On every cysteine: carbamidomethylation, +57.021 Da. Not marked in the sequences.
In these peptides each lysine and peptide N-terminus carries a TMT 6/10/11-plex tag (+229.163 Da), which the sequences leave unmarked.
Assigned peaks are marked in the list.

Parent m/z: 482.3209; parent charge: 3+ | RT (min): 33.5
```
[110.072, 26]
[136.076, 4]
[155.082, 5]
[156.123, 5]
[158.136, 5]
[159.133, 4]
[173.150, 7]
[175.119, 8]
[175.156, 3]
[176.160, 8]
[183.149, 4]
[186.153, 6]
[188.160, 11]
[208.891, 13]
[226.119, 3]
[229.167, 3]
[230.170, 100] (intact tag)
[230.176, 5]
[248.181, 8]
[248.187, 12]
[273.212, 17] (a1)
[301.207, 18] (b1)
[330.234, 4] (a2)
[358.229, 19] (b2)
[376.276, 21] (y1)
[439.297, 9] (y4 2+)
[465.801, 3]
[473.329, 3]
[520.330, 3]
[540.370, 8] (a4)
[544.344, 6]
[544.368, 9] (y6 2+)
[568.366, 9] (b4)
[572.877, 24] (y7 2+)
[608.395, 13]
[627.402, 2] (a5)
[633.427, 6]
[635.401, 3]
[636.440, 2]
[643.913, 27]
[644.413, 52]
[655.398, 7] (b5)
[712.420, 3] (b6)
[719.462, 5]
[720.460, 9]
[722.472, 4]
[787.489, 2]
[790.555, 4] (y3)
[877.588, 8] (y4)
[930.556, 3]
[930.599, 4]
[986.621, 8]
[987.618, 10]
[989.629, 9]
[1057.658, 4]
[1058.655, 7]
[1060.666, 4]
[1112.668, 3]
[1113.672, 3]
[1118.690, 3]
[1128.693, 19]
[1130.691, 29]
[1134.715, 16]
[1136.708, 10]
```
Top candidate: AGPLSGKK (0.99)
Modified residues: only the fixed ones
Theoretical neutral mass: 1443.9382 Da
Bonds covered: 6 of 7
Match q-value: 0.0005
Organism: Homo sapiens

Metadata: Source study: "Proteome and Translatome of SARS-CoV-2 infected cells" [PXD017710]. In terms of species, the sample is from Homo sapiens. Human cells were infected with SARS-CoV-2 and their proteome and translatome were profiled at 2, 6, 10 and 24 hours after infection. Samples were multiplexed with TMT labelling, with a bridge channel of control sample, and the pooled multiplex was fractionated by high-pH reversed-phase chromatography. The sample: run type: fraction series; material: cells; fraction: 8. Enzymatic digestion was performed using trypsin. Instrument = Q Exactive HF; fragmentation = HCD.